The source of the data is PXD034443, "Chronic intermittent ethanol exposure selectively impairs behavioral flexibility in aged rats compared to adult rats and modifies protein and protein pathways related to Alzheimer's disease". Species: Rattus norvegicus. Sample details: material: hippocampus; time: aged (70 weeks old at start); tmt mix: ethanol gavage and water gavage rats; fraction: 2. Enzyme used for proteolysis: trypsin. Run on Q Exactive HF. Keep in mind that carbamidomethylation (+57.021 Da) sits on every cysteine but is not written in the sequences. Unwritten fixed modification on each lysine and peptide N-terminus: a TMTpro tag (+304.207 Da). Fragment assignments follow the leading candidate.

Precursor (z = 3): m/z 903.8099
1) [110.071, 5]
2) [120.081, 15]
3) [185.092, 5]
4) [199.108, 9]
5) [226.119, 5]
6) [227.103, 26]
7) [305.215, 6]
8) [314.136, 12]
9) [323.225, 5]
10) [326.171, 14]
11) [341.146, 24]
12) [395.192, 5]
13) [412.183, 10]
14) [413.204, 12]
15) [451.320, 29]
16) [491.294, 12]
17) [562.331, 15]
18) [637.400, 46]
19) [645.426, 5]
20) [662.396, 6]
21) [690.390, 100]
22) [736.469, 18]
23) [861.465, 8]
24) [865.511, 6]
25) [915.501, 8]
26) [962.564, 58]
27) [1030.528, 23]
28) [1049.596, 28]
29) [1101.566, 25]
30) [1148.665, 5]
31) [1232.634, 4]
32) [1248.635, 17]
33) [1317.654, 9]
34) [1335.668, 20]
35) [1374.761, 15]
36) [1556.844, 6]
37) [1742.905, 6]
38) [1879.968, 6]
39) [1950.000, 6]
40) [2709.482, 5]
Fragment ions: 451.320 y1 +K | 637.400 y2 +W | 736.469 y3 +V | 865.511 y4 +E | 962.564 y5 +P | 1049.596 y6 +S | 1148.665 y7 +V | 1374.761 y9 +PE | 491.294 b1 +W | 562.331 b2 +A | 690.390 b3 +Q | 915.501 b5 +PQ | 1030.528 b6 +D | 1101.566 b7 +A | 1248.635 b8 +F | 1335.668 b9 +S | 1317.654 b9-H2O | 662.396 a3 | 185.092 internal-SP | 199.108 internal-PE-CO | 226.119 internal-QP | 227.103 internal-PE | 314.136 internal-SPE | 326.171 internal-PEV | 341.146 internal-PQD | 412.183 internal-PQDA | 413.204 internal-SPEV | 120.081 imm(F) | 305.215 whole tag
Hits:
* WAQPQDAFSPEVSPEVWK: high, 99%
Molecular formula: C114[13C]14H187N25[15N]4O35 | Calculated mass: 2708.4095 Da | Backbone bonds with an ion: 15 of 17 | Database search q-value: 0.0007 | Organism: Rattus norvegicus | Specificity: one end was not made by the enzyme | Order not fixed by the main ion series: P4-Q5, P10-E11